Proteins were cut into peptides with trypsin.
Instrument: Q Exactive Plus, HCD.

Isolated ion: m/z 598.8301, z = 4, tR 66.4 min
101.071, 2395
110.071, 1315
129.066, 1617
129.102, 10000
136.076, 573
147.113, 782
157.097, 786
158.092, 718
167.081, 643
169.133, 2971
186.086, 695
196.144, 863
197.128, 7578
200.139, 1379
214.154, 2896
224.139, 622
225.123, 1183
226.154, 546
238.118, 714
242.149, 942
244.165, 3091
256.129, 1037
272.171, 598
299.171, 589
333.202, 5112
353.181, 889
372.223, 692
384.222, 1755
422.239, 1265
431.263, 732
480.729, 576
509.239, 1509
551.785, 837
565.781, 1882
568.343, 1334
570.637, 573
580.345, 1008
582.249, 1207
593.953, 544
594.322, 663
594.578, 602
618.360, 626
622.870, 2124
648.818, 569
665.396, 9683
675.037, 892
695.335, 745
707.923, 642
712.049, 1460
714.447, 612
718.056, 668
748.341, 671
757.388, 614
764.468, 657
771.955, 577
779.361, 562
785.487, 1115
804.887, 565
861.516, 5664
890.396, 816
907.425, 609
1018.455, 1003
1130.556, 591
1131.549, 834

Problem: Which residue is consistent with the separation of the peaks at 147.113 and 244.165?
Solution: The spacing of 97.052 matches proline (P), whose residue mass is 97.053.

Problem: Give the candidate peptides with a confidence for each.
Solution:
1. QIQDDLHQGLPSAKPVPPVGAPK - confident

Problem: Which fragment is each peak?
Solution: [(101.071, "a1"), (110.071, "Imm-H"), (129.066, "internal GA"), (129.102, "y1-H2O"), (147.113, "y1"), (157.097, "internal VG"), (158.092, "internal QG-CO"), (169.133, "internal PV-CO"), (186.086, "internal QG"), (197.128, "internal PV"), (200.139, "internal AK"), (214.154, "a2"), (224.139, "b2-H2O"), (225.123, "b2-NH3"), (226.154, "y2-H2O"), (238.118, "internal PSA-H2O"), (242.149, "b2"), (244.165, "y2"), (256.129, "internal PSA"), (299.171, "internal QGL"), (333.202, "y7²⁺"), (353.181, "b3-NH3"), (372.223, "y4"), (384.222, "internal PSAK"), (422.239, "internal PPVGA"), (431.263, "y9²⁺"), (480.729, "b8-H2O²⁺"), (509.239, "b9-H2O²⁺"), (565.781, "b10-H2O²⁺"), (568.343, "y6"), (580.345, "internal PSAKPV"), (582.249, "b5-H2O"), (594.322, "prec-H2O⁴⁺"), (594.578, "prec-NH3⁴⁺"), (622.870, "y13²⁺"), (665.396, "y7"), (675.037, "y20³⁺"), (695.335, "b6-H2O"), (707.923, "y15²⁺"), (757.388, "b14-H2O²⁺"), (764.468, "y8"), (771.955, "y16²⁺"), (861.516, "y9"), (1018.455, "b9-NH3"), (1130.556, "b10-H2O"), (1131.549, "b10-NH3")]

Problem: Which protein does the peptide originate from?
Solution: Probable bifunctional methylthioribulose-1-phosphate dehydratase/enolase-phosphatase E1 (AXG93_531s1200, A0A176VPS0), residues 321 to 343.

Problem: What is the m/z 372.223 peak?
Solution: That peak, m/z 372.223, is y4: the last 4 residues (GAPK), charge 1+.